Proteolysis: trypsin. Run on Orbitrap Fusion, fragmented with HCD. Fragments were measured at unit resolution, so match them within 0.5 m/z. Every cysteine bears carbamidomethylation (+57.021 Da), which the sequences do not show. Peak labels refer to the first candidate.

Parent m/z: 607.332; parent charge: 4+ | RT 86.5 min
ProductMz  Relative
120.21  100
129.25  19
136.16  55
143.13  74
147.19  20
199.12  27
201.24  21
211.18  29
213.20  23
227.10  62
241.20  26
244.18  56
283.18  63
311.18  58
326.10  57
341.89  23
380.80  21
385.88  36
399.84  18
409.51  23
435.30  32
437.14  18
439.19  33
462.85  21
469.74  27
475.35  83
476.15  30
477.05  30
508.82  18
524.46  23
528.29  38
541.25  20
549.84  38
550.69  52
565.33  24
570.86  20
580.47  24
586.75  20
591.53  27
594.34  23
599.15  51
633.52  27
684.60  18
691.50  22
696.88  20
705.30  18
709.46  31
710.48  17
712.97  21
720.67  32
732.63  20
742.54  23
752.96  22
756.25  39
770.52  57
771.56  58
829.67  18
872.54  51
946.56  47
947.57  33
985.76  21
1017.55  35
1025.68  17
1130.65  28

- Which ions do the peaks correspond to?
  imm(F) 120.21
y1-H2O+ 129.25
y1+ 147.19
y2+ 244.18
y13+++ 475.35
y10++ 549.84
b10++ 550.69
b6-H2O+ 594.34
y6+ 684.60
b7-H2O+ 709.46
b7-H2O+ isotope 710.48
y7+ 771.56
y8+ 872.54
y9+ 985.76

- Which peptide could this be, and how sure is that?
  EGLAKLDFEPEVILTSFHGVPK
Confidence: 99%

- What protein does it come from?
  Ferrochelatase (hemH, A0AAX3WL88), residues 209 to 230.

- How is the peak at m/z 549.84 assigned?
  Assignment for m/z 549.84: y10++, i.e. the last 10 residues (ILTSFHGVPK), charge 2+.